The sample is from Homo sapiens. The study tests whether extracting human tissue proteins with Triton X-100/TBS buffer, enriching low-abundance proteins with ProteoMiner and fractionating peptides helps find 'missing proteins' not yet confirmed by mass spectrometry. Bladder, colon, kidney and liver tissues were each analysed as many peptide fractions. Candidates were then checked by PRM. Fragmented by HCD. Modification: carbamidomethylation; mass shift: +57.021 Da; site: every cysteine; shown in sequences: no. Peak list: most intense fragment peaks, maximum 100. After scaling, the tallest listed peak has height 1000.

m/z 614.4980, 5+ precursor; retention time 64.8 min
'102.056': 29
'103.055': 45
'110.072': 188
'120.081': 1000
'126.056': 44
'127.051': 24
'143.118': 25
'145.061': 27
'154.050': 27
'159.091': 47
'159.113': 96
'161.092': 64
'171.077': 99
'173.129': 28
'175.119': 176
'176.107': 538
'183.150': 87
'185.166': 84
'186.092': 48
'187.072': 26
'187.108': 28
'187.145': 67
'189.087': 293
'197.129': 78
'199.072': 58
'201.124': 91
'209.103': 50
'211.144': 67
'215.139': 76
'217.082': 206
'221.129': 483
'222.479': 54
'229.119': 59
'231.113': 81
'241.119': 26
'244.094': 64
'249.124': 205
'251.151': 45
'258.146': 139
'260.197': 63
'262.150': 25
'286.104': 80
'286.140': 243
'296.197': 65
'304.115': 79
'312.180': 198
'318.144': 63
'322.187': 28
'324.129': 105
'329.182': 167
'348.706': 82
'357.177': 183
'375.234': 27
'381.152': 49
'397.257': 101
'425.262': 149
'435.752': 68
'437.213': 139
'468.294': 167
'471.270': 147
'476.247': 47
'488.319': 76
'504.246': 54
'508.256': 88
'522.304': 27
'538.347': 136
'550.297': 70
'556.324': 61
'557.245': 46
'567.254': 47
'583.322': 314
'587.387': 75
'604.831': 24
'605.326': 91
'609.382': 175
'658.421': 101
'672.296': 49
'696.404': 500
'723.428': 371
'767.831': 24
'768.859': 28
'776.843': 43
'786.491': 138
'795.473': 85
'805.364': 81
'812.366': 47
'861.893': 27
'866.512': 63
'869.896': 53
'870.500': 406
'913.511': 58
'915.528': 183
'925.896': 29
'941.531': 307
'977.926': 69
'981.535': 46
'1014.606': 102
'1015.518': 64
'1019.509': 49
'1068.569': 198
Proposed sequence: FTSESVGEGHPDKICDQISDAVLDAHLK
Conf.: highly likely
Modifications: only the fixed ones | Chemical formula: C131H206N36O47S | Calculated monoisotopic mass: 3067.4557 Da | Backbone bonds with an ion: 11 of 27 | Protein's organism: Homo sapiens
Peaks accounted for:
- immonium F, 120.081
- y6, 696.404
- a2, 221.129
- y5, 583.322
- internal VGE, 286.140
- b2, 249.124
- y10, 1068.569
- immonium H, 110.072
- internal DQI, 357.177
- internal QIS, 329.182
- y4, 468.294
- internal LDAH, 437.213
- internal EGH, 324.129
- y3, 397.257
- y7, 795.473
- y6 2+, 348.706
- b2-H2O, 231.113
- internal SES-H2O, 286.104
- internal SES, 304.115
- internal GEG, 244.094
- b3-H2O, 318.144
- y2, 260.197
- y8, 866.512
- y18 2+, 1019.509
- internal GEGH, 381.152
- y9, 981.535
- immonium E, 102.056
- internal AHL, 322.187